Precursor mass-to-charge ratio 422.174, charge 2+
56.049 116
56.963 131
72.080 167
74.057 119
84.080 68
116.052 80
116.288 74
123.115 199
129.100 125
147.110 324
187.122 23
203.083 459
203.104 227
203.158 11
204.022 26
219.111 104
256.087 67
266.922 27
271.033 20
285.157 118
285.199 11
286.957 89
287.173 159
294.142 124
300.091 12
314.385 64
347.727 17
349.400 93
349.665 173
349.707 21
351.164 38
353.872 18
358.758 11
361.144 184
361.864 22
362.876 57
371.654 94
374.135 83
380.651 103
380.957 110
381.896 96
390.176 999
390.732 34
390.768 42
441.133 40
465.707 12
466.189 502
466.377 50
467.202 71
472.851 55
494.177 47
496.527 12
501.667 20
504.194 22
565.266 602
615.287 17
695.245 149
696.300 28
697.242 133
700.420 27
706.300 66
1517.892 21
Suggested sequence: M(ox)MVDGM(ox)K (0.90) / MM(ox)VDGM(ox)K (0.05)
The peaks do not settle the modification site.
PTMs: oxidation on M1 and oxidation on M6
Molecular formula: C32H58N8O12S3
Explained intensity: 28%
Bonds covered: 6 of 6
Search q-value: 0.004
From protein: PHA granule-associated protein PhaP (phaP, I3R9Z2)
Protein positions: 39-45
Protein's organism: Haloferax mediterranei
Precursor neutral mass: 842.333 Da
Annotation (first sequence): 72.08 imm(V); 84.08 imm(K-NH3); 129.10 y1-H2O; 147.11 y1; 294.14 y2; 351.16 y3; 466.19 y4; 565.27 y5; 696.30 y6

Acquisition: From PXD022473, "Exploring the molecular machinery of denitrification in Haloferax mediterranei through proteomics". The sample derives from Haloferax mediterranei ATCC 33500. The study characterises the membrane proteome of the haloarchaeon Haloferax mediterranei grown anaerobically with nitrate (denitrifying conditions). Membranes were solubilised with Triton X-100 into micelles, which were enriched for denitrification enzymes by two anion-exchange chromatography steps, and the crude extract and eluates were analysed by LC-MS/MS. Recorded for this sample: strain: R-4 (ATCC 33500); material: membrane fraction (detergent micelles); genotype: wild type; treatment: anaerobic with 50 mM nitrate (denitrifying); time: 6 days anaerobic incubation; medium: 20% salt water with 0.5% yeast extract; extract: Triton X-100 solubilised membrane proteins; method: reversed-phase peptide LC, positive ESI QTOF, Auto MS/MS. Protease for the digest: trypsin. Precursor fragmentation: CID.